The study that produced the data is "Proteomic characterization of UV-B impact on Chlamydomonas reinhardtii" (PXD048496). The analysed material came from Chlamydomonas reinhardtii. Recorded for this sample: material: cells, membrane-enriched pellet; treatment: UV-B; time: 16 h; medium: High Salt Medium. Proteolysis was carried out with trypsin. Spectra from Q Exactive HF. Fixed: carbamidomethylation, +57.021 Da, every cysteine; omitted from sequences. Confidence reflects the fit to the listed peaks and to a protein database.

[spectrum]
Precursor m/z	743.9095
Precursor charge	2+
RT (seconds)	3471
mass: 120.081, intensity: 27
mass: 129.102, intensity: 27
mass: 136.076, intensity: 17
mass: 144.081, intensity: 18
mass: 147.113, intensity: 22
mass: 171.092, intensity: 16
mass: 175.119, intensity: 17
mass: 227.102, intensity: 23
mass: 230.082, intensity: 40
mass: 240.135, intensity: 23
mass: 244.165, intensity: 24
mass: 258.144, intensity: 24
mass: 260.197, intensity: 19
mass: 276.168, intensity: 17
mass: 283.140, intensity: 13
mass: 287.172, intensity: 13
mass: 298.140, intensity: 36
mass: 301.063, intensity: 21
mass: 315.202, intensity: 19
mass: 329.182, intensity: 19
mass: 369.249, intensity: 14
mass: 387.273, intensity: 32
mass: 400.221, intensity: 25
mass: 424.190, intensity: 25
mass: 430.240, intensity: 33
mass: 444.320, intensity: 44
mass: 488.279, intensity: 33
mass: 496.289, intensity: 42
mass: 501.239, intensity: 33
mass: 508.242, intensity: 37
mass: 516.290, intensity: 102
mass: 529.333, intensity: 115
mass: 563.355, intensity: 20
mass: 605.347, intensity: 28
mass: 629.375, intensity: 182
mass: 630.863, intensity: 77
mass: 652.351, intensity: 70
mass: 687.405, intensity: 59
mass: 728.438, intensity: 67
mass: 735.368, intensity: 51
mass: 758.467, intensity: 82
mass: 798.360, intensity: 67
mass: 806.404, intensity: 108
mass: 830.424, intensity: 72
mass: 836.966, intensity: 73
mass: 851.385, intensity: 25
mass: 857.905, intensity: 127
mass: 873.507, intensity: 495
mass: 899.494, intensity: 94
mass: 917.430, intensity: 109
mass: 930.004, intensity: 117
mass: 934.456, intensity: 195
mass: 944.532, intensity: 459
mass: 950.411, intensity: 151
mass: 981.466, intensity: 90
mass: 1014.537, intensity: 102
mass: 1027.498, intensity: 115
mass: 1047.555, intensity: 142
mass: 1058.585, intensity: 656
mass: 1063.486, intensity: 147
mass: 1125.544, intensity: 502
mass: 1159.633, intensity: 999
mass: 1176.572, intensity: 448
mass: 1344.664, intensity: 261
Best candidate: VDITNADSVQALLK [99%]
Monoisotopic mass: 1485.8039 Da
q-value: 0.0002
Measured neutral mass: 1485.804 Da
Fragment annotation:
1159.633 → y11+
1058.585 → y10+
873.507 → y8+
944.532 → y9+
758.467 → y7+
798.360 → b8-H2O+
444.320 → y4+
129.102 → y1-H2O+
400.221 → ITNA internal
147.113 → y1+
329.182 → ITN internal
260.197 → y2+